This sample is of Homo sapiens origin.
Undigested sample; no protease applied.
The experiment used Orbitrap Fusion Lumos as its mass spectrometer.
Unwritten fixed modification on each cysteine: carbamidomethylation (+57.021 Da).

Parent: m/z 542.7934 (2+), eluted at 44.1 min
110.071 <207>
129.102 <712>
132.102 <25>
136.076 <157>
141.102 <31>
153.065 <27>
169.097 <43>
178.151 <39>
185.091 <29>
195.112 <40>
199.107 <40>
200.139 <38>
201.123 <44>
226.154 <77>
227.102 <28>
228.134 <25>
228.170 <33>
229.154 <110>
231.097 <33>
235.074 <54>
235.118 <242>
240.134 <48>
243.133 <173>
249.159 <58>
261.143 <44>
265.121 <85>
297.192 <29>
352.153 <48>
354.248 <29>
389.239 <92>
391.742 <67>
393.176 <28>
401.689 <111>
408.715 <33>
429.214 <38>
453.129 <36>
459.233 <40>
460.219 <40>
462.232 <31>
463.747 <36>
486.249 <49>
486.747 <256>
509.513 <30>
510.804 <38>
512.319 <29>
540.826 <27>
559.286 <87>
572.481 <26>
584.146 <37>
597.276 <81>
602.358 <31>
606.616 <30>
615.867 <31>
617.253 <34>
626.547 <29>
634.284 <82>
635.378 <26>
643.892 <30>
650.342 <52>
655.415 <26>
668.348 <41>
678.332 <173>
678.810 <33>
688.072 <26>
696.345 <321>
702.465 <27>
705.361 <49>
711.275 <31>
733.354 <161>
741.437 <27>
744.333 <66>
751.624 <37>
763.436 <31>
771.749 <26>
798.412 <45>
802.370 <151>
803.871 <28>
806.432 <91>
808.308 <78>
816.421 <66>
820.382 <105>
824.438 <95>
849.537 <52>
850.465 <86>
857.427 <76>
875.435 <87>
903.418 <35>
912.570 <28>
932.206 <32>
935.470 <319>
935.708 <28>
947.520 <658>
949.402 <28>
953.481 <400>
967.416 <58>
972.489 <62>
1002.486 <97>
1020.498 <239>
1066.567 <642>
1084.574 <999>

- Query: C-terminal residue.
  Residue: leucine or isoleucine (L/I).

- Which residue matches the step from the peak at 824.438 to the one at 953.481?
  Here the gap is 129.043, a match for glutamate (E) with its residue mass of 129.043.

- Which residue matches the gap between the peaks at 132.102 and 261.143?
  Between the peaks lies a gap of 129.041, matching glutamate (E), for which the residue mass is 129.043.

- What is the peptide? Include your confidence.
  HPSFQVKEL - confident, 99%

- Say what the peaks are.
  {"110.071": "imm. H", "132.102": "y1", "235.118": "b2", "243.133": "y2-H2O", "261.143": "y2", "389.239": "y3", "460.219": "internal-PSFQ", "462.232": "internal-SFQV", "559.286": "internal-PSFQV", "597.276": "b5", "668.348": "a6", "678.332": "b6-H2O", "696.345": "b6", "763.436": "y6", "806.432": "b7-H2O", "824.438": "b7", "850.465": "y7", "935.470": "b8-H2O", "947.520": "y8", "953.481": "b8", "1084.574": "p"}

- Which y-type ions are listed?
  y1, y2, y3, y6, y7 and y8.

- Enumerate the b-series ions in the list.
  b2, b5, b6, b7 and b8.

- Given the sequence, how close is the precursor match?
  We calculate m/z 542.7929, so the error is +0.9 ppm.

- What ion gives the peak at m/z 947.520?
  What appears at m/z 947.520 is y8, namely the last 8 residues (PSFQVKEL), charge 1+.